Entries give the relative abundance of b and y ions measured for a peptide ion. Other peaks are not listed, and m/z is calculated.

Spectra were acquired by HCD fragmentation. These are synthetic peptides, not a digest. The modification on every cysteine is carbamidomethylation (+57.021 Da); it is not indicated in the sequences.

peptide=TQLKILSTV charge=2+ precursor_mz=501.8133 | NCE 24
-----
Mz = 118.086 intensity = 27.1 ann = y_1
Mz = 219.134 intensity = 40.8 ann = y_2
Mz = 230.114 intensity = 72.9 ann = b_2
Mz = 306.166 intensity = 14.9 ann = y_3
Mz = 343.198 intensity = 12.5 ann = b_3
Mz = 349.234 intensity = 1.2 ann = b_6^2
Mz = 392.750 intensity = 2.5 ann = b_7^2
Mz = 419.250 intensity = 3.6 ann = y_4
Mz = 443.274 intensity = 13.7 ann = b_8^2
Mz = 451.289 intensity = 5.1 ann = y_8^2
Mz = 471.293 intensity = 3.5 ann = b_4
Mz = 532.334 intensity = 3.5 ann = y_5
Mz = 584.377 intensity = 10.2 ann = b_5
Mz = 660.429 intensity = 24.3 ann = y_6
Mz = 697.461 intensity = 34.3 ann = b_6
Mz = 773.513 intensity = 100.0 ann = y_7
Mz = 784.493 intensity = 30.3 ann = b_7
Mz = 885.540 intensity = 29.1 ann = b_8
Mz = 901.572 intensity = 2.5 ann = y_8
-----

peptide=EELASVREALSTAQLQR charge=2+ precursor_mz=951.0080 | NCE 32
-----
Mz = 175.119 intensity = 41.1 ann = y_1
Mz = 259.092 intensity = 29.0 ann = b_2
Mz = 303.178 intensity = 4.1 ann = y_2
Mz = 372.177 intensity = 16.8 ann = b_3
Mz = 416.262 intensity = 8.0 ann = y_3
Mz = 530.246 intensity = 3.4 ann = b_5
Mz = 544.320 intensity = 3.6 ann = y_4
Mz = 615.357 intensity = 4.8 ann = y_5
Mz = 636.855 intensity = 10.4 ann = y_11^2
Mz = 686.389 intensity = 4.9 ann = y_12^2
Mz = 716.405 intensity = 9.2 ann = y_6
Mz = 729.905 intensity = 12.4 ann = y_13^2
Mz = 765.423 intensity = 11.1 ann = y_14^2
Mz = 785.415 intensity = 9.2 ann = b_7
Mz = 803.437 intensity = 22.3 ann = y_7
Mz = 821.965 intensity = 100.0 ann = y_15^2
Mz = 886.487 intensity = 59.2 ann = y_16^2
Mz = 914.458 intensity = 10.9 ann = b_8
Mz = 916.521 intensity = 14.8 ann = y_8
Mz = 985.495 intensity = 8.8 ann = b_9
Mz = 987.558 intensity = 32.5 ann = y_9
Mz = 1098.579 intensity = 18.0 ann = b_10
Mz = 1116.601 intensity = 32.4 ann = y_10
Mz = 1185.611 intensity = 5.2 ann = b_11
Mz = 1286.659 intensity = 3.8 ann = b_12
Mz = 1357.696 intensity = 18.1 ann = b_13
Mz = 1485.754 intensity = 20.9 ann = b_14
Mz = 1598.838 intensity = 12.6 ann = b_15
Mz = 1726.897 intensity = 18.6 ann = b_16
-----

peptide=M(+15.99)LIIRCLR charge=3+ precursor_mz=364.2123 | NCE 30
-----
Mz = 175.119 intensity = 32.8 ann = y_1
Mz = 261.127 intensity = 1.0 ann = b_2
Mz = 288.203 intensity = 15.1 ann = y_2
Mz = 302.671 intensity = 20.5 ann = y_4^2
Mz = 359.213 intensity = 81.0 ann = y_5^2
Mz = 415.755 intensity = 100.0 ann = y_6^2
Mz = 448.234 intensity = 13.5 ann = y_3
Mz = 472.297 intensity = 38.8 ann = y_7^2
-----

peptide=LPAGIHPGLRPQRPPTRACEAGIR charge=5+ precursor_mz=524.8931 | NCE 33
-----
Mz = 175.119 intensity = 19.6 ann = y_1
Mz = 211.144 intensity = 25.4 ann = b_2
Mz = 282.181 intensity = 6.7 ann = b_3
Mz = 339.203 intensity = 9.2 ann = b_4
Mz = 416.262 intensity = 7.8 ann = y_4
Mz = 536.951 intensity = 5.2 ann = y_14^3
Mz = 614.317 intensity = 43.1 ann = y_11^2
Mz = 645.687 intensity = 6.4 ann = y_17^3
Mz = 678.038 intensity = 100.0 ann = y_18^3
Mz = 723.724 intensity = 23.2 ann = y_19^3
Mz = 780.426 intensity = 16.7 ann = y_21^3
Mz = 804.105 intensity = 12.1 ann = y_22^3
-----

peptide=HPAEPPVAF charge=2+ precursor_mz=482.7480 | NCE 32
-----
Mz = 166.086 intensity = 100.0 ann = y_1
Mz = 235.119 intensity = 6.7 ann = b_2
Mz = 237.123 intensity = 15.2 ann = y_2
Mz = 266.629 intensity = 2.8 ann = b_5^2
Mz = 315.156 intensity = 4.5 ann = b_6^2
Mz = 435.199 intensity = 14.3 ann = b_4
Mz = 532.251 intensity = 15.7 ann = b_5
Mz = 728.373 intensity = 13.2 ann = b_7
Mz = 799.410 intensity = 7.0 ann = b_8
-----

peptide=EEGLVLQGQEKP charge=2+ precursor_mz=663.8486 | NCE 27
-----
Mz = 116.071 intensity = 20.3 ann = y_1
Mz = 244.166 intensity = 12.7 ann = y_2
Mz = 259.092 intensity = 12.9 ann = b_2
Mz = 316.114 intensity = 20.5 ann = b_3
Mz = 373.208 intensity = 3.6 ann = y_3
Mz = 400.219 intensity = 2.0 ann = y_7^2
Mz = 429.198 intensity = 20.5 ann = b_4
Mz = 449.753 intensity = 3.0 ann = y_8^2
Mz = 501.267 intensity = 3.4 ann = y_4
Mz = 528.266 intensity = 13.5 ann = b_5
Mz = 558.288 intensity = 37.8 ann = y_5
Mz = 599.327 intensity = 1.2 ann = y_11^2
Mz = 641.350 intensity = 6.2 ann = b_6
Mz = 686.347 intensity = 34.9 ann = y_6
Mz = 769.409 intensity = 4.4 ann = b_7
Mz = 799.431 intensity = 100.0 ann = y_7
Mz = 826.430 intensity = 1.4 ann = b_8
Mz = 898.499 intensity = 66.1 ann = y_8
Mz = 954.489 intensity = 2.6 ann = b_9
Mz = 1011.583 intensity = 5.6 ann = y_9
Mz = 1068.605 intensity = 33.2 ann = y_10
Mz = 1083.532 intensity = 7.8 ann = b_10
Mz = 1211.627 intensity = 3.4 ann = b_11
-----

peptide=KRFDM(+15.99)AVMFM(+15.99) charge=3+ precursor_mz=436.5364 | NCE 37
-----
Mz = 166.053 intensity = 100.0 ann = y_1
Mz = 274.153 intensity = 4.9 ann = b_4^2
Mz = 285.203 intensity = 3.8 ann = b_2
Mz = 313.122 intensity = 11.8 ann = y_2
Mz = 347.671 intensity = 5.4 ann = b_5^2
Mz = 383.189 intensity = 18.8 ann = b_6^2
Mz = 432.272 intensity = 4.5 ann = b_3
Mz = 432.723 intensity = 10.4 ann = b_7^2
Mz = 547.299 intensity = 17.4 ann = b_4
Mz = 694.334 intensity = 11.5 ann = b_5
Mz = 765.371 intensity = 19.8 ann = b_6
Mz = 864.440 intensity = 12.9 ann = b_7
Mz = 995.480 intensity = 5.4 ann = b_8
-----

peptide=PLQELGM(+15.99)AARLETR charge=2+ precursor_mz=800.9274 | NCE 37
-----
Mz = 175.119 intensity = 38.7 ann = y_1
Mz = 211.144 intensity = 19.2 ann = b_2
Mz = 276.167 intensity = 100.0 ann = y_2
Mz = 339.203 intensity = 33.8 ann = b_3
Mz = 405.209 intensity = 3.3 ann = y_3
Mz = 468.245 intensity = 26.6 ann = b_4
Mz = 518.293 intensity = 9.9 ann = y_4
Mz = 581.329 intensity = 8.0 ann = b_5
Mz = 1325.688 intensity = 3.6 ann = b_12
-----

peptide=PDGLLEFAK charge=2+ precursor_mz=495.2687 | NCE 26
-----
Mz = 147.113 intensity = 12.9 ann = y_1
Mz = 213.087 intensity = 39.2 ann = b_2
Mz = 218.150 intensity = 9.0 ann = y_2
Mz = 270.108 intensity = 15.5 ann = b_3
Mz = 365.218 intensity = 17.0 ann = y_3
Mz = 383.193 intensity = 14.7 ann = b_4
Mz = 494.261 intensity = 17.2 ann = y_4
Mz = 496.277 intensity = 8.9 ann = b_5
Mz = 607.345 intensity = 38.2 ann = y_5
Mz = 625.319 intensity = 10.3 ann = b_6
Mz = 720.429 intensity = 6.8 ann = y_6
Mz = 772.388 intensity = 4.0 ann = b_7
Mz = 777.451 intensity = 76.4 ann = y_7
Mz = 843.425 intensity = 3.5 ann = b_8
Mz = 892.477 intensity = 100.0 ann = y_8
-----

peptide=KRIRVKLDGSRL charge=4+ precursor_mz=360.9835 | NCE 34
-----
Mz = 132.102 intensity = 3.0 ann = y_1
Mz = 188.121 intensity = 0.6 ann = y_3^2
Mz = 216.632 intensity = 0.5 ann = y_4^2
Mz = 218.490 intensity = 1.1 ann = b_5^3
Mz = 261.189 intensity = 0.7 ann = b_6^3
Mz = 274.145 intensity = 0.7 ann = y_5^2
Mz = 277.698 intensity = 11.0 ann = b_4^2
Mz = 285.203 intensity = 2.4 ann = b_2
Mz = 288.203 intensity = 9.4 ann = y_2
Mz = 298.884 intensity = 6.0 ann = b_7^3
Mz = 327.232 intensity = 20.8 ann = b_5^2
Mz = 337.226 intensity = 6.6 ann = b_8^3
Mz = 356.233 intensity = 0.9 ann = b_9^3
Mz = 375.235 intensity = 23.6 ann = y_3
Mz = 386.244 intensity = 1.0 ann = y_10^3
Mz = 391.280 intensity = 64.4 ann = b_6^2
Mz = 398.287 intensity = 2.4 ann = b_3
Mz = 432.257 intensity = 100.0 ann = y_4
Mz = 437.277 intensity = 1.3 ann = b_11^3
Mz = 438.277 intensity = 1.5 ann = y_11^3
Mz = 447.822 intensity = 10.8 ann = b_7^2
Mz = 505.335 intensity = 3.6 ann = b_8^2
Mz = 533.846 intensity = 1.9 ann = b_9^2
Mz = 547.283 intensity = 39.6 ann = y_5
Mz = 577.362 intensity = 1.6 ann = b_10^2
Mz = 578.862 intensity = 1.0 ann = y_10^2
Mz = 653.457 intensity = 2.7 ann = b_5
Mz = 660.367 intensity = 2.9 ann = y_6
Mz = 781.552 intensity = 0.8 ann = b_6
-----

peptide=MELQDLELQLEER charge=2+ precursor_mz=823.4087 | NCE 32
-----
Mz = 175.119 intensity = 15.6 ann = y_1
Mz = 261.090 intensity = 100.0 ann = b_2
Mz = 304.162 intensity = 23.1 ann = y_2
Mz = 374.174 intensity = 22.1 ann = b_3
Mz = 433.204 intensity = 17.2 ann = y_3
Mz = 502.233 intensity = 4.7 ann = b_4
Mz = 546.288 intensity = 24.6 ann = y_4
Mz = 617.260 intensity = 7.3 ann = b_5
Mz = 674.347 intensity = 30.9 ann = y_5
Mz = 730.344 intensity = 1.9 ann = b_6
Mz = 787.431 intensity = 59.4 ann = y_6
Mz = 859.387 intensity = 2.2 ann = b_7
Mz = 916.473 intensity = 64.2 ann = y_7
Mz = 972.471 intensity = 0.7 ann = b_8
Mz = 1029.557 intensity = 49.3 ann = y_8
Mz = 1144.584 intensity = 87.8 ann = y_9
Mz = 1213.613 intensity = 0.4 ann = b_10
Mz = 1272.643 intensity = 39.1 ann = y_10
Mz = 1385.727 intensity = 18.7 ann = y_11
Mz = 1514.770 intensity = 2.4 ann = y_12
-----

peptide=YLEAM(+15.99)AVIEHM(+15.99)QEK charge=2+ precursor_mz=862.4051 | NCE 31
-----
Mz = 147.113 intensity = 23.1 ann = y_1
Mz = 277.155 intensity = 74.9 ann = b_2
Mz = 406.197 intensity = 36.9 ann = b_3
Mz = 477.234 intensity = 25.7 ann = b_4
Mz = 551.249 intensity = 28.6 ann = y_4
Mz = 624.292 intensity = 32.3 ann = y_10^2
Mz = 817.351 intensity = 83.8 ann = y_6
Mz = 930.435 intensity = 100.0 ann = y_7
Mz = 1029.503 intensity = 39.0 ann = y_8
Mz = 1100.541 intensity = 81.5 ann = y_9
-----

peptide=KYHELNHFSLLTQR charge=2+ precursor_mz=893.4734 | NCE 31
-----
Mz = 175.119 intensity = 28.1 ann = y_1
Mz = 404.225 intensity = 4.9 ann = y_3
Mz = 429.224 intensity = 4.8 ann = b_3
Mz = 558.267 intensity = 4.7 ann = b_4
Mz = 671.351 intensity = 6.9 ann = b_5
Mz = 717.425 intensity = 16.5 ann = y_6
Mz = 747.894 intensity = 100.0 ann = y_12^2
Mz = 785.394 intensity = 7.4 ann = b_6
Mz = 829.426 intensity = 44.6 ann = y_13^2
Mz = 864.494 intensity = 22.8 ann = y_7
Mz = 922.453 intensity = 6.6 ann = b_7
Mz = 1001.553 intensity = 31.5 ann = y_8
Mz = 1069.521 intensity = 5.4 ann = b_8
Mz = 1115.596 intensity = 35.2 ann = y_9
Mz = 1228.680 intensity = 33.7 ann = y_10
Mz = 1357.722 intensity = 28.1 ann = y_11
Mz = 1382.722 intensity = 9.1 ann = b_11
Mz = 1494.781 intensity = 5.0 ann = y_12
-----

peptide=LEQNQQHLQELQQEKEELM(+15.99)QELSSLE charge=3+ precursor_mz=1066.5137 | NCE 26
-----
Mz = 148.060 intensity = 30.8 ann = y_1
Mz = 243.134 intensity = 16.9 ann = b_2
Mz = 261.145 intensity = 66.4 ann = y_2
Mz = 348.177 intensity = 22.3 ann = y_3
Mz = 371.193 intensity = 18.8 ann = b_3
Mz = 435.209 intensity = 31.5 ann = y_4
Mz = 548.293 intensity = 12.7 ann = y_5
Mz = 560.281 intensity = 7.6 ann = b_9^2
Mz = 613.294 intensity = 4.3 ann = b_5
Mz = 624.802 intensity = 19.2 ann = b_10^2
Mz = 677.335 intensity = 6.4 ann = y_6
Mz = 681.344 intensity = 18.5 ann = b_11^2
Mz = 741.353 intensity = 3.6 ann = b_6
Mz = 745.373 intensity = 27.9 ann = b_12^2
Mz = 805.394 intensity = 9.5 ann = y_7
Mz = 809.403 intensity = 19.1 ann = b_13^2
Mz = 873.924 intensity = 18.5 ann = b_14^2
Mz = 878.411 intensity = 37.1 ann = b_7
Mz = 937.971 intensity = 6.6 ann = b_15^2
Mz = 952.429 intensity = 6.4 ann = y_8
Mz = 975.472 intensity = 3.1 ann = y_16^2
Mz = 991.496 intensity = 14.6 ann = b_8
Mz = 1002.493 intensity = 19.2 ann = b_16^2
Mz = 1065.513 intensity = 4.1 ann = y_9
Mz = 1067.014 intensity = 100.0 ann = b_17^2
Mz = 1119.554 intensity = 15.2 ann = b_9
Mz = 1123.556 intensity = 57.9 ann = b_18^2
Mz = 1197.074 intensity = 70.9 ann = b_19^2
Mz = 1229.094 intensity = 5.1 ann = y_20^2
Mz = 1248.597 intensity = 17.3 ann = b_10
Mz = 1261.103 intensity = 37.2 ann = b_20^2
Mz = 1325.624 intensity = 69.0 ann = b_21^2
Mz = 1361.681 intensity = 21.1 ann = b_11
Mz = 1382.166 intensity = 48.2 ann = b_22^2
Mz = 1425.682 intensity = 26.0 ann = b_23^2
Mz = 1451.693 intensity = 22.6 ann = y_12
Mz = 1469.198 intensity = 18.2 ann = b_24^2
Mz = 1489.739 intensity = 12.1 ann = b_12
Mz = 1746.841 intensity = 10.2 ann = b_14
-----